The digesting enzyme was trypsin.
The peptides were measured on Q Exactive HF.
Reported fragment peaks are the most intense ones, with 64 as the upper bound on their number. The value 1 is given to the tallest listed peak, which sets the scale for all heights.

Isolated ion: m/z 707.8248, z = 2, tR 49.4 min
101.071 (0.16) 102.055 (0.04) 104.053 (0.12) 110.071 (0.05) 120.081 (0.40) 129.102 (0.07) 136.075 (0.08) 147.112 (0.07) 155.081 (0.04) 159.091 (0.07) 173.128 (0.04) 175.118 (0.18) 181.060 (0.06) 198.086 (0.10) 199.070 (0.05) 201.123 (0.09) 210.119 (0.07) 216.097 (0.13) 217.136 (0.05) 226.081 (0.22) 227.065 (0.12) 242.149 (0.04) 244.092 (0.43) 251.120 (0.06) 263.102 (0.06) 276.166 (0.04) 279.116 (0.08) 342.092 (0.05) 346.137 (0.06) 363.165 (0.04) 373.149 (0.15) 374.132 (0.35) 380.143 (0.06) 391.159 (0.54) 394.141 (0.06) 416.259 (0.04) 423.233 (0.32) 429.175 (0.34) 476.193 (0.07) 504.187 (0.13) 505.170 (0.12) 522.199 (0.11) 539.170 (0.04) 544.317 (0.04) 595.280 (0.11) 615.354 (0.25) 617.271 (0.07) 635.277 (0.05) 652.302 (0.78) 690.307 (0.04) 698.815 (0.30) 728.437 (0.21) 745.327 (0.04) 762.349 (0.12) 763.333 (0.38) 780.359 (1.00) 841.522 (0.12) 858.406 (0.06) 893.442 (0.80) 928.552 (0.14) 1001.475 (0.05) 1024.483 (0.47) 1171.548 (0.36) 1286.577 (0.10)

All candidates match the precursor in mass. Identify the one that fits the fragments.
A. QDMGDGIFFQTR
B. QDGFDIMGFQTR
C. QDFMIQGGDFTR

Choice C (QDFMIQGGDFTR). Ion matches (b and y): 5 for A, 5 for B and 15 for C.

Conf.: 0.99
Interpreted peaks: 175.12 = y1 +R, 276.17 = y2 +T, 423.23 = y3 +F, 595.28 = y5 +GD, 652.30 = y6 +G, 780.36 = y7 +Q, 893.44 = y8 +I, 1024.48 = y9 +M, 1171.55 = y10 +F, 1286.58 = y11 +D, 244.09 = b2 +QD, 391.16 = b3 +F, 522.20 = b4 +M, 635.28 = b5 +I, 763.33 = b6 +Q, 762.35 = y7-H2O, 226.08 = b2-H2O, 227.07 = b2-NH3, 373.15 = b3-H2O, 374.13 = b3-NH3, 504.19 = b4-H2O, 505.17 = b4-NH3, 617.27 = b5-H2O, 745.33 = b6-H2O, 101.07 = a1, 216.10 = a2, 363.17 = a3, 698.82 = p-H2O^2, 242.15 = internal IQ, 251.12 = internal FM-CO, 263.10 = internal DF, 279.12 = internal FM, 394.14 = internal DFM, 104.05 = Imm-M, 120.08 = Imm-F